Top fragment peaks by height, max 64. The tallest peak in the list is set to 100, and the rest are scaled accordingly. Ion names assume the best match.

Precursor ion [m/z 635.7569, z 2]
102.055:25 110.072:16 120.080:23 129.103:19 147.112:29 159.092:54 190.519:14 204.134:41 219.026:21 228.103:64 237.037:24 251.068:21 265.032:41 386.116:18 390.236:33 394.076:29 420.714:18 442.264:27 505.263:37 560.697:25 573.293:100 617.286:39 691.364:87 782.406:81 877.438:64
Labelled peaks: 102.06 (imm E), 129.10 (y(1)-H2O), 147.11 (y(1)), 159.09 (imm W), 204.13 (y(2)), 237.04 (a(2)), 265.03 (b(2)), 390.24 (y(4)), 394.08 (b(3)), 505.26 (y(5)), 691.36 (y(7)), 877.44 (y(8))
Call: C(mmts)DEWSVN(deam)SVGK
ID confidence: 99%
Formula: C52H79N13O20S2
Matched intensity: 51%
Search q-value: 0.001
Source protein: Serotransferrin (TF, P02787)
Position in protein: 374-384
Taxon: Homo sapiens
Observed mass: 1269.499 Da
Order taken from the database: C1-D2, S5-V6, S8-V9

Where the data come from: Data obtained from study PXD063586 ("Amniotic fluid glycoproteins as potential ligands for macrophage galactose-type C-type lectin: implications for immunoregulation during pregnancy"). This sample is of Homo sapiens origin. Conditions of this sample: material: amniotic fluid. The digest was prepared with trypsin. Note that the instrument was Orbitrap Exploris 480.